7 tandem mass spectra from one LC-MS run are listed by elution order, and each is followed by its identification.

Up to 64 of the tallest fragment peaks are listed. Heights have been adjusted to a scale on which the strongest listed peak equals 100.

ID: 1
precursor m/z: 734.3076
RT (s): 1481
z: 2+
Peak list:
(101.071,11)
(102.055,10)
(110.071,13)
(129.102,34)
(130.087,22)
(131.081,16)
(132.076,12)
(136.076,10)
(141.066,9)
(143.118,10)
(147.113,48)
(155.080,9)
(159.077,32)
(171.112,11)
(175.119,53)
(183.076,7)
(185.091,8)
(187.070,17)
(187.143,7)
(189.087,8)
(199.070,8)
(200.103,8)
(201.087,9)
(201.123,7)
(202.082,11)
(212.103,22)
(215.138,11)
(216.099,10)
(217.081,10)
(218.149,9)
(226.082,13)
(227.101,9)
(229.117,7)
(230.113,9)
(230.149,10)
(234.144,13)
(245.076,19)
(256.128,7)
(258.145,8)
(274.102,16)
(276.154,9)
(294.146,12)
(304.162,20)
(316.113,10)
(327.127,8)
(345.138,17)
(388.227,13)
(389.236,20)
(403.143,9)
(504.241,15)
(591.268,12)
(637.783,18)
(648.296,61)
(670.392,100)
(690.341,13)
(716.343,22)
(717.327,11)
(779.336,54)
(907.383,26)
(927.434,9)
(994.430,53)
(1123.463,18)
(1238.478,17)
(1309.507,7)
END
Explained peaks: 648.30 (y6), 779.34 (y7), 175.12 (y1), 994.43 (y9), 159.08 (b2), 907.38 (y8), 212.10 (b3-18), 304.16 (y2), 245.08 (DE internal), 1123.46 (y10), 1238.48 (y11), 187.07 (AD internal), 345.14 (b4), 274.10 (SAD internal), 131.08 (a2), 504.24 (y4), 591.27 (y5), 101.07 (Q immonium), 102.06 (E immonium), 217.08 (ES internal), 316.11 (ADE internal), 216.10 (SQ internal), 230.11 (b3), 141.07 (b2-18), 201.09 (AE internal), 403.14 (SADE internal), 199.07 (ES-18 internal), 327.13 (b4-18), 189.09 (ES-28 internal), 1309.51 (y12), 183.08 (AE-18 internal)
Putative IDs:
- ASADESQMGSAEER (secure)
Precursor error: +4.3 ppm
Organism: Caenorhabditis elegans
Residues whose order the peaks leave open: A1-S2, A11-E12

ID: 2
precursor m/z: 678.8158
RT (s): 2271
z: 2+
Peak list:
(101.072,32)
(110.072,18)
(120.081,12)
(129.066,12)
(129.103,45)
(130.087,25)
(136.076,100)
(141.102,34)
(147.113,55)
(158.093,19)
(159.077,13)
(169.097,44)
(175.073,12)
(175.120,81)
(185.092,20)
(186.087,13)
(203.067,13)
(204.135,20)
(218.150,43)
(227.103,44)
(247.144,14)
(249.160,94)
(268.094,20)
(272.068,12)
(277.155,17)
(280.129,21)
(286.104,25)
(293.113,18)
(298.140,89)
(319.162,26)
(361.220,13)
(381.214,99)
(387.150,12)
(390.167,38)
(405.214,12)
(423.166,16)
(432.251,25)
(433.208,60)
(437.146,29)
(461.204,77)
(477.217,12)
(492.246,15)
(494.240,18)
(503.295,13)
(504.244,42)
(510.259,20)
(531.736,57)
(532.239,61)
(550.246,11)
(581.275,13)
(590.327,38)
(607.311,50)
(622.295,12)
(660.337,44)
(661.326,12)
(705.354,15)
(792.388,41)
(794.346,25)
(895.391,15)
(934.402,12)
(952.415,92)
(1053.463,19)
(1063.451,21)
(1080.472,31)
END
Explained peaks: 136.08 (Y immonium), 249.16 (a2), 952.42 (y9), 175.12 (y1), 532.24 (y10-18(2+) 13C), 531.74 (y10-18(2+)), 792.39 (y8), 590.33 (y6), 101.07 (Q immonium), 1080.47 (y10), 1063.45 (y10-17), 158.09 (y1-17), 277.16 (b2), 705.35 (y7), 361.22 (y3), 503.30 (y5), 405.21 (b3), 934.40 (y9-18)
Putative IDs:
- YIQC(cam)SDSAASVR (secure)
Precursor error: +2.3 ppm
Organism: Caenorhabditis elegans
Residues whose order the peaks leave open: Y1-I2, S10-V11

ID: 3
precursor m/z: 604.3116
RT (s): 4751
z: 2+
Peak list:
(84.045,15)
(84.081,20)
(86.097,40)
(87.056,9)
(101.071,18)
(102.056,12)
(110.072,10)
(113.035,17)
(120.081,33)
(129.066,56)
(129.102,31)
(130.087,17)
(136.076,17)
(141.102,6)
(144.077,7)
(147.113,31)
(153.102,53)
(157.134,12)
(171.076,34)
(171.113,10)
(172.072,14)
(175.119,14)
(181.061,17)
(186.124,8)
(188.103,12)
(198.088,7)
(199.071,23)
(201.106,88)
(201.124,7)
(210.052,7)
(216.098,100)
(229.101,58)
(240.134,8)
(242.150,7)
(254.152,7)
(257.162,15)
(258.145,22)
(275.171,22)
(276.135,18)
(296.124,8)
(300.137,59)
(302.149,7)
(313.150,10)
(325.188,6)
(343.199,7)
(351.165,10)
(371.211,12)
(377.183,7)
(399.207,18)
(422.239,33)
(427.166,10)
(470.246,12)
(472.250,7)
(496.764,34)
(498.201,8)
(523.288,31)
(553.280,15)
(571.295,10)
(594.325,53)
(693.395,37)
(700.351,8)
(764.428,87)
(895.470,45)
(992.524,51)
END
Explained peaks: 216.10 (b2), 201.11 (PM-28 internal), 764.43 (y7), 300.14 (PMA internal), 229.10 (PM internal), 594.33 (y5), 992.52 (y9), 895.47 (y8), 693.40 (y6), 496.76 (y9(2+)), 120.08 (F immonium), 422.24 (y3), 129.10 (y1-18), 523.29 (y4), 147.11 (y1), 199.07 (b2-17), 275.17 (y2), 258.15 (y2-17), 84.08 (K-17 immonium), 399.21 (PMAV internal), 101.07 (Q immonium), 276.14 (FQ internal), 130.09 (y1-17), 257.16 (y2-18), 84.05 (Q-17 immonium), 188.10 (a2), 470.25 (PMAVA internal), 427.17 (b4-17), 313.15 (b3), 171.11 (AV internal), 87.06 (N immonium), 296.12 (b3-17), 498.20 (b5-17), 198.09 (b2-18), 242.15 (AVA internal), 343.20 (AVAT internal), 377.18 (TFQ internal)
Putative IDs:
- TNPMAVATFQK (secure)
Precursor error: +1.6 ppm
Organism: Caenorhabditis elegans
Residues whose order the peaks leave open: T1-N2

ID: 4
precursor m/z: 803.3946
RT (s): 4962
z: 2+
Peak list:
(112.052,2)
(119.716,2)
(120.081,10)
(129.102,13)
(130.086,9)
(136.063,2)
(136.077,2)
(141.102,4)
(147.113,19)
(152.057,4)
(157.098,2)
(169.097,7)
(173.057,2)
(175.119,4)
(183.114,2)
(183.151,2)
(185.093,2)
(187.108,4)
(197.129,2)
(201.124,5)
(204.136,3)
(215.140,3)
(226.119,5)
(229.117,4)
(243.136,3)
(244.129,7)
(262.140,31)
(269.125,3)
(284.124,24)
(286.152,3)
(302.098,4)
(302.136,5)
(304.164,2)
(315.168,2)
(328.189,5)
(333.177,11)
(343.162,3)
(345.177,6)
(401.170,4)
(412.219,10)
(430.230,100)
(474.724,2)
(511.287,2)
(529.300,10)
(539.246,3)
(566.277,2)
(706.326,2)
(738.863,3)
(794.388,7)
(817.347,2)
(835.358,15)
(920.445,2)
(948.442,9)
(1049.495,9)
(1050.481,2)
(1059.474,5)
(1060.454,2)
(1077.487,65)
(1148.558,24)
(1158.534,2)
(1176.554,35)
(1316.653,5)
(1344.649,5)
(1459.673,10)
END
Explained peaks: 430.23 (y4), 1077.49 (b9), 1176.55 (b10), 262.14 (y2), 1148.56 (a10), 284.12 (PAD internal), 147.11 (y1), 835.36 (b7), 129.10 (y1-18), 333.18 (y3), 529.30 (y5), 120.08 (F immonium), 412.22 (y4-18), 1459.67 (b13), 130.09 (y1-17), 1049.50 (a9), 948.44 (b8), 794.39 (precursor-18(2+)), 244.13 (y2-18), 169.10 (PA internal), 1059.47 (b9-18), 201.12 (EV-28 internal), 1316.65 (a12), 1344.65 (b12), 141.10 (PA-28 internal), 229.12 (EV internal), 286.15 (b2), 243.14 (EL internal), 539.25 (b9(2+)), 269.13 (b2-17), 215.14 (EL-28 internal), 474.72 (b8(2+)), 920.45 (a8), 1060.45 (b9-17), 315.17 (y3-18), 197.13 (VP internal), 817.35 (b7-18), 1158.53 (b10-18), 511.29 (y5-18)
Putative IDs:
- ERDTFGELEVPADK (secure)
Precursor error: +4.0 ppm
Organism: Caenorhabditis elegans
Residues whose order the peaks leave open: E1-R2, D3-E7

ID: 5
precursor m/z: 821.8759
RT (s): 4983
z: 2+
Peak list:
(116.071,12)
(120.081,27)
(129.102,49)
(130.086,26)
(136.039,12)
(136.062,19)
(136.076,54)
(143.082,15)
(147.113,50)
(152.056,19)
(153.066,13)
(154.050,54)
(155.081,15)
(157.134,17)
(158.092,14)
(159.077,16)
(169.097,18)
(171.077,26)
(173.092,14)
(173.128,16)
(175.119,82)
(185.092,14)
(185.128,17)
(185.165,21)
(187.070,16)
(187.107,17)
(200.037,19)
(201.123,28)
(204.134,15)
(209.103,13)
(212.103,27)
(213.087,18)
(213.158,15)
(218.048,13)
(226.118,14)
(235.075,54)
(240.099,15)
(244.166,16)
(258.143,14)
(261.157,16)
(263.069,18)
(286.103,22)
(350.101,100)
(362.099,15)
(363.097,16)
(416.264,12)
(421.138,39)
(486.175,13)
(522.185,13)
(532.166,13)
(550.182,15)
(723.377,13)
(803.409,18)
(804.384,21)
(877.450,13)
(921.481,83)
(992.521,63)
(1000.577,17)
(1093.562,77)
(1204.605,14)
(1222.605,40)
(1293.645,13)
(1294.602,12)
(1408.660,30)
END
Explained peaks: 350.10 (b3), 921.48 (y9), 175.12 (y1), 1093.56 (y11), 992.52 (y10), 235.08 (b2), 1222.61 (y12), 421.14 (b4), 1408.66 (y14), 201.12 (SL internal), 120.08 (F immonium), 212.10 (PGG internal), 171.08 (b2-64), 286.10 (b3-64), 263.07 (M(ox)D internal), 803.41 (y8-17), 187.07 (DA internal), 173.13 (SL-28 internal), 159.08 (DA-28 internal), 550.18 (b5), 155.08 (PG internal), 158.09 (y1-17), 173.09 (TA internal), 1204.61 (y12-18), 258.14 (GSL internal), 723.38 (y7), 532.17 (b5-18), 522.19 (a5), 1293.65 (y13)
Putative IDs:
- SM(ox)DAETATPGGSLFSR (secure)
Precursor error: +4.1 ppm
Organism: Caenorhabditis elegans
Residues whose order the peaks leave open: S1-M2, T8-P9, G10-S15

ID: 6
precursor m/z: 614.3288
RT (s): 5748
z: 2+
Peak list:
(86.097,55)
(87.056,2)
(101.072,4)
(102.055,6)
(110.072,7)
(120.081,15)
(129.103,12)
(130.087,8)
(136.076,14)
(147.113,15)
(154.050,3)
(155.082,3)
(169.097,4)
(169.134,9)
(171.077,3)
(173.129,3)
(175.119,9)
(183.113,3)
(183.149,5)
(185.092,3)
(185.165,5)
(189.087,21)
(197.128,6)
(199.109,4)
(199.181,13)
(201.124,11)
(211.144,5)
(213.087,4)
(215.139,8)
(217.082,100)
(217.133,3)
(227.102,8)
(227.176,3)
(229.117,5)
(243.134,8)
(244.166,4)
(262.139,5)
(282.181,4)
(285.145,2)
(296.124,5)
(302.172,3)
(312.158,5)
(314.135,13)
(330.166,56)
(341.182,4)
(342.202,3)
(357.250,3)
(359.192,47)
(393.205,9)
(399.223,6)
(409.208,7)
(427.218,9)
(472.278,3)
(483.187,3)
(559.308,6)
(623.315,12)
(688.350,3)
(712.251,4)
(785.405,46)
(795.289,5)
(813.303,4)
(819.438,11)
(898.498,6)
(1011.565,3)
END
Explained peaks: 217.08 (b2), 330.17 (b3), 86.10 (L/I immonium), 359.19 (y3), 785.41 (y7), 189.09 (a2), 147.11 (y1), 314.14 (PES internal), 199.18 (LI-28 internal), 129.10 (y1-18), 201.12 (SL internal), 393.21 (y7(2+)), 427.22 (IPES internal), 130.09 (y1-17), 227.10 (PE internal), 243.13 (EL internal), 215.14 (EL-28 internal), 102.06 (E immonium), 559.31 (y5), 312.16 (b3-18), 183.15 (IP-28 internal), 211.14 (IP internal), 262.14 (y2), 296.12 (PES-18 internal), 341.18 (y3-18), 199.11 (PE-28 internal), 213.09 (PD internal), 302.17 (a3), 227.18 (LI internal), 185.09 (PD-28 internal), 472.28 (y4), 173.13 (SL-28 internal), 1011.57 (y9), 183.11 (SL-18 internal), 688.35 (y6)
Putative IDs:
- SELIPESLPDK (secure)
Precursor error: +2.9 ppm
Organism: Caenorhabditis elegans
Residues whose order the peaks leave open: S1-E2

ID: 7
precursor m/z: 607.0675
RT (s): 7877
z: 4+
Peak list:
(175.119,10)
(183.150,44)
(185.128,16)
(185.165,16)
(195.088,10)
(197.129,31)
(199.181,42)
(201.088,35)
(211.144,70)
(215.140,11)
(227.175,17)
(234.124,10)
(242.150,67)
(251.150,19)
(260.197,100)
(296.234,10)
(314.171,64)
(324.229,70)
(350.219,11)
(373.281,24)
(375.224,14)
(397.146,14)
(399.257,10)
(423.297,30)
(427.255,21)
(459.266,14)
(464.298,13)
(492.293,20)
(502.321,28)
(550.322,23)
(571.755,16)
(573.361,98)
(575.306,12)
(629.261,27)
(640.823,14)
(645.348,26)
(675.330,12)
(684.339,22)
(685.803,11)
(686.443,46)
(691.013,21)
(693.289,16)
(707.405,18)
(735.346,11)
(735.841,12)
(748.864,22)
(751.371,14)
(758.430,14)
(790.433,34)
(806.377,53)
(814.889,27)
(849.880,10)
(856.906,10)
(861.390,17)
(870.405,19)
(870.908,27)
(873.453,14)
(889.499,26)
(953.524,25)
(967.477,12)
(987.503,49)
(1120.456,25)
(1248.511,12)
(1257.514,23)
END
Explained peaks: 260.20 (y2), 573.36 (y5), 242.15 (b3), 314.17 (LAE internal), 806.38 (b15(2+)), 686.44 (y6), 502.32 (y4), 870.91 (b16(2+) 13C), 373.28 (y3), 684.34 (b13(2+)), 748.86 (b14(2+)), 691.01 (y18(3+)), 427.26 (LAEI internal), 492.29 (b5), 870.41 (b16(2+)), 861.39 (b16-18(2+)), 397.15 (HGSD internal), 751.37 (b8), 640.82 (b12(2+)), 464.30 (a5), 675.33 (b13-18(2+)), 967.48 (y17(2+)), 575.31 (b11(2+)), 350.22 (VIH internal)
Putative IDs:
- AAVIHGSDLREMSEDQLAEIIK (secure)
Precursor error: +3.7 ppm
Organism: Caenorhabditis elegans
Residues whose order the peaks leave open: A1-V3, G6-D8, L9-E11, I21-K22

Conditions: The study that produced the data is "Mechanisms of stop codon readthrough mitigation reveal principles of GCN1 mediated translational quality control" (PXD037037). The study covers Caenorhabditis elegans and Homo sapiens. Protease used: trypsin. Instrument: Q Exactive HF; fragmentation: HCD.